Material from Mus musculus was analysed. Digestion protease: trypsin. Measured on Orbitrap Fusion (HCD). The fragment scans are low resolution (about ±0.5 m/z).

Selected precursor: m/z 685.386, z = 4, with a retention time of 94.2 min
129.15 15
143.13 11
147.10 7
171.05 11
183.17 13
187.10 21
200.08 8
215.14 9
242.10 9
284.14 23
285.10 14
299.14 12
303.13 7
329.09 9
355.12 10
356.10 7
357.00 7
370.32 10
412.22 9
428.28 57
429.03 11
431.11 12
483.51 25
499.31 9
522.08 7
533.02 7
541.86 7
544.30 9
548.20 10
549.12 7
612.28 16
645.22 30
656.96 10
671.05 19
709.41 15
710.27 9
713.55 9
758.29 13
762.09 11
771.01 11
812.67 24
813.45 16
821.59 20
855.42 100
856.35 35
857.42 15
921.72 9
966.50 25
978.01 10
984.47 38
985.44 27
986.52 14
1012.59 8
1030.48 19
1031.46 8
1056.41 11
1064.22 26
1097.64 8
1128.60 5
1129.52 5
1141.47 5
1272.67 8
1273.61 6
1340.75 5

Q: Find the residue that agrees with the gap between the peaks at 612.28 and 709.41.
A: It works out to 97.13, which fits proline (P) (residue mass 97.05).

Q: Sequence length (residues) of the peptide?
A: It contains 24 residues.

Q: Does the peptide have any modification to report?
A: No, none to report.

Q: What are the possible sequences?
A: LGIQAEPLYRVVSNTIEPLTLFHK
Probability correct: 99%
Other candidates: none

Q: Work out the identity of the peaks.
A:
* 147.10 = y1
* 431.11 = y3
* 544.30 = y4
* 645.22 = y5
* 758.29 = y6
* 855.42 = y7
* 428.28 = y7 2+
* 984.47 = y8
* 1097.64 = y9
* 656.96 = y11 2+
* 1064.22 = y18 2+
* 1128.60 = y19 2+
* 171.05 = b2
* 412.22 = b4
* 242.10 = b5 2+
* 612.28 = b6
* 709.41 = b7
* 355.12 = b7 2+
* 1141.47 = b10
* 771.01 = b14 2+
* 821.59 = b15 2+
* 966.50 = y8-H2O
* 762.09 = b14-H2O 2+
* 284.14 = y2 or b3
* 710.27 = b7 isotope
* 856.35 = y7 isotope